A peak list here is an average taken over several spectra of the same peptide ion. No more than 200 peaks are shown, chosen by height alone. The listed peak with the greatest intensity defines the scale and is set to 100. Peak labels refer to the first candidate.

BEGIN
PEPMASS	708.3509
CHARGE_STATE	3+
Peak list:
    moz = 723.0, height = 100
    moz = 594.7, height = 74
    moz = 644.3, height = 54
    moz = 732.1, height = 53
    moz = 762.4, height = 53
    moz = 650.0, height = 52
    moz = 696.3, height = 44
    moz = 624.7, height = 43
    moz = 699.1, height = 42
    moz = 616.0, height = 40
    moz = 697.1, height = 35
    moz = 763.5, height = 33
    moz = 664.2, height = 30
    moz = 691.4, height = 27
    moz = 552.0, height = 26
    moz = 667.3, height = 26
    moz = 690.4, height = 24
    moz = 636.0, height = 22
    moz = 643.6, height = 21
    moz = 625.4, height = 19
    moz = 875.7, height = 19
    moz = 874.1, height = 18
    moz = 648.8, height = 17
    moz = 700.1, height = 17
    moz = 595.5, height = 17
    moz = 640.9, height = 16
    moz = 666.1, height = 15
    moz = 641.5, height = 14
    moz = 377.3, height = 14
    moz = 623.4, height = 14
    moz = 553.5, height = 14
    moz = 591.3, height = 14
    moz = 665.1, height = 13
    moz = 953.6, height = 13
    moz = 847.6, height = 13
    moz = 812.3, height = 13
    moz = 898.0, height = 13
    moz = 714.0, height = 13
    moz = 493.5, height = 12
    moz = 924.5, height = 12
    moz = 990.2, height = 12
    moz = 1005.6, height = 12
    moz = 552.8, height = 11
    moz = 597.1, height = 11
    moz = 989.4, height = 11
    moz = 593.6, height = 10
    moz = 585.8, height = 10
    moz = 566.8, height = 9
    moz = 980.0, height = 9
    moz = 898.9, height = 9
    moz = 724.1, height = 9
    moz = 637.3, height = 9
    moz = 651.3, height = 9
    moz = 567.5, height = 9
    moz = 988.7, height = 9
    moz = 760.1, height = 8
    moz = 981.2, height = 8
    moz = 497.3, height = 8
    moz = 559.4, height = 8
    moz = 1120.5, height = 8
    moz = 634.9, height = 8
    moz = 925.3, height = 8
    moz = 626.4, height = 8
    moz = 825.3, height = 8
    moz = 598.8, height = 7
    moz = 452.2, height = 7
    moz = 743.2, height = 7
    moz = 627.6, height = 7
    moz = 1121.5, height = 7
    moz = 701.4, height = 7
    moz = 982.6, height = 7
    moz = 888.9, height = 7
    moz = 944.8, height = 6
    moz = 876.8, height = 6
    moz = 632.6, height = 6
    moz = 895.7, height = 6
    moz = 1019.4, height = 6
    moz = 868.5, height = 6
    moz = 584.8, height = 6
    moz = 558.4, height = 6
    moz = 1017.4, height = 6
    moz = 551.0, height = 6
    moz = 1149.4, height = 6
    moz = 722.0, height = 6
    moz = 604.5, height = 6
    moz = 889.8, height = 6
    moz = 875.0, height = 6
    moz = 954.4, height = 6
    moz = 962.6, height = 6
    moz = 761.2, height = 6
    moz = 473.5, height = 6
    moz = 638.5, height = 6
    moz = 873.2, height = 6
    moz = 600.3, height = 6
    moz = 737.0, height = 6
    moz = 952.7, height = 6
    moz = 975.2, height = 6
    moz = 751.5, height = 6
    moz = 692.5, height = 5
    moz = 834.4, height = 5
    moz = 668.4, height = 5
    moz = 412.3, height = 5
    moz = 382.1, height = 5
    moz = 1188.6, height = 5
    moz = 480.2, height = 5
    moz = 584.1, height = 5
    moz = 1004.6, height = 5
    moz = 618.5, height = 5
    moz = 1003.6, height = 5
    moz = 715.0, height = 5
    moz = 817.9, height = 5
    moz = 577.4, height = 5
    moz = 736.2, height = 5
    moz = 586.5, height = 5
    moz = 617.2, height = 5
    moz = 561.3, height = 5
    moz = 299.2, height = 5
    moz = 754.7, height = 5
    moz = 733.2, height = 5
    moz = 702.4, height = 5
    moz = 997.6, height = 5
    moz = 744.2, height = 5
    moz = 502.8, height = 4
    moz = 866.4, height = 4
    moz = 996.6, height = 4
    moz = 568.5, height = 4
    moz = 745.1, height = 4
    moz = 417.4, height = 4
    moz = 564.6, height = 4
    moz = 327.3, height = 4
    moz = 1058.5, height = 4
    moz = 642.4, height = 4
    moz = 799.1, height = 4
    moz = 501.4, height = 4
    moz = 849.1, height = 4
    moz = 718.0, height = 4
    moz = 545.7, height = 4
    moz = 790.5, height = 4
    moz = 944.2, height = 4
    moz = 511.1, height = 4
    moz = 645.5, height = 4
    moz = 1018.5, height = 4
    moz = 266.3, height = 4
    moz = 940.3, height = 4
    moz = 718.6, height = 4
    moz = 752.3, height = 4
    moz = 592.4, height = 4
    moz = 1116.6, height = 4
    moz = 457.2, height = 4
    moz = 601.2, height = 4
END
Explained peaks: 377.3 y3, 552.0 b10-H2O^2, 604.5 y5, 616.0 b11-H2O^2, 624.7 b11^2, 723.0 b13-H2O^2, 732.1 b13^2, 762.4 y7, 763.5 y7 M+1, 812.3 y14^2, 847.6 y15^2, 874.1 b16^2, 875.7 b17-H3PO4^2 or y8, 898.0 y16^2, 924.5 b17^2, 980.0 b18-H2O^2, 989.4 b18^2, 1003.6 y9, 1005.6 y18^2, 1019.4 b9, 1120.5 b10, 1121.5 b10 M+1
Call: ISQTATS[Phospho]HLTQITGNLTEK
Probability correct: 50%
Lower-ranked matches: ISQTAT[Phospho]SHLTQITGNLTEK - 20%; ISQT[Phospho]ATSHLTQITGNLTEK - 15%; ISQTATSHLT[Phospho]QITGNLTEK - 10%
Too few site-determining ions to place the modification firmly.

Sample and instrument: Species of origin: Plasmodium falciparum. These are CID spectra. Fragment m/z values are accurate only to about 0.5.